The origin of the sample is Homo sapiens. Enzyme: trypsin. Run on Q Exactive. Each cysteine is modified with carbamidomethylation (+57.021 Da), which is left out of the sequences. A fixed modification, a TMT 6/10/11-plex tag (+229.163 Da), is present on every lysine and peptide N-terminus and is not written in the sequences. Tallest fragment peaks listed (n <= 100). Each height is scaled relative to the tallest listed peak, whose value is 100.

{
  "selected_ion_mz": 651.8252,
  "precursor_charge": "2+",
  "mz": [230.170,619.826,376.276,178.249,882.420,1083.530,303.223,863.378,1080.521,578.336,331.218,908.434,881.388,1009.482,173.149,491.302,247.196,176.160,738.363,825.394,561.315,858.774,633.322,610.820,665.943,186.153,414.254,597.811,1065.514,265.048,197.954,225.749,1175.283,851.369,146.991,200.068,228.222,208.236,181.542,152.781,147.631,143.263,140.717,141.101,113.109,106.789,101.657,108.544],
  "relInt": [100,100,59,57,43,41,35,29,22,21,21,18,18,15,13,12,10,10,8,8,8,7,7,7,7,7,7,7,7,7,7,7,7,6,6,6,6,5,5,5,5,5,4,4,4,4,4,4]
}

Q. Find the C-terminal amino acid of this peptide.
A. K, lysine.

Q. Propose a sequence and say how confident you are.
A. TM[+15.9949]SCSDK
Assignment confidence: 99%

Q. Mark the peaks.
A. 230.170 is tag ion, 303.223 is a1, 331.218 is b1, 376.276 is y1, 414.254 is b2-CH4SO, 491.302 is y2, 578.336 is y3, 619.826 is precursor-CH4SO++, 738.363 is y4, 825.394 is y5, 863.378 is b6-CH4SO, 908.434 is y6-CH4SO

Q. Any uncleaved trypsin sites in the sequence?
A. None present.